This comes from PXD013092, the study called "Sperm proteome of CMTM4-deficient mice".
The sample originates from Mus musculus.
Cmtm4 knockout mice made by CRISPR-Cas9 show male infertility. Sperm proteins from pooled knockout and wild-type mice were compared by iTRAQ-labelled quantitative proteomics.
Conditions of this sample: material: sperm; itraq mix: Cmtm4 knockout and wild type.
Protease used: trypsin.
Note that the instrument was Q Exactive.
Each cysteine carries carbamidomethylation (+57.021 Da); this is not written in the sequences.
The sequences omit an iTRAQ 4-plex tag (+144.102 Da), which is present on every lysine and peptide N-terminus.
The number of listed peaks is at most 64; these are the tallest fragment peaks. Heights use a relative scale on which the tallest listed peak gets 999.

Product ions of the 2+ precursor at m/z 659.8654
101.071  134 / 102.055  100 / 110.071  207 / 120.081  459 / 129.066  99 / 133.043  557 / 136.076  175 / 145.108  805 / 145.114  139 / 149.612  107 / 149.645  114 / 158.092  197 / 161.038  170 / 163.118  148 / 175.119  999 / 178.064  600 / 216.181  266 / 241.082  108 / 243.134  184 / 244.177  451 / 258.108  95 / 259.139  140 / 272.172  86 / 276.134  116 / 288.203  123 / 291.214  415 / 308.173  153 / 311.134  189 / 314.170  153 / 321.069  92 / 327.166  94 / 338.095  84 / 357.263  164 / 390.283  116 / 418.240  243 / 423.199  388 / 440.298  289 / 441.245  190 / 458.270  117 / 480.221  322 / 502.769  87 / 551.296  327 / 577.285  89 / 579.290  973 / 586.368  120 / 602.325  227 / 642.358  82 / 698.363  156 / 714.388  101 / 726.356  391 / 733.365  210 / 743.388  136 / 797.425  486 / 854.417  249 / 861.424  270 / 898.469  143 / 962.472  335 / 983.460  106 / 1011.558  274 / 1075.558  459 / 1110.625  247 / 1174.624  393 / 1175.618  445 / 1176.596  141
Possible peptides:
1. VLTQMGSPSVR (prob. 99%)
Mods: only the fixed ones
Molecular formula: C53[13C]3H99N16[15N]O17S
Calculated monoisotopic mass: 1317.7197 Da
Error: -2.6 ppm
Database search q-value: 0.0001
Source protein: Mothers against decapentaplegic homolog 2 (Smad2, Q62432)
Residues: 452-462
Organism: Mus musculus
Measured neutral mass: 1317.716 Da
Residues the ladder does not order: G6-S7, P8-V10
Fragment ions:
101.071 imm Q
145.108 cleaved tag
158.092 y1-NH3+
175.119 y1+
216.181 a1+
244.177 b1+
357.263 b2+
440.298 b3-H2O+
441.245 y4-NH3+
458.270 y4+
586.368 b4+
602.325 y6+
733.365 y7+
861.424 y8+
962.472 y9+
1075.558 y10+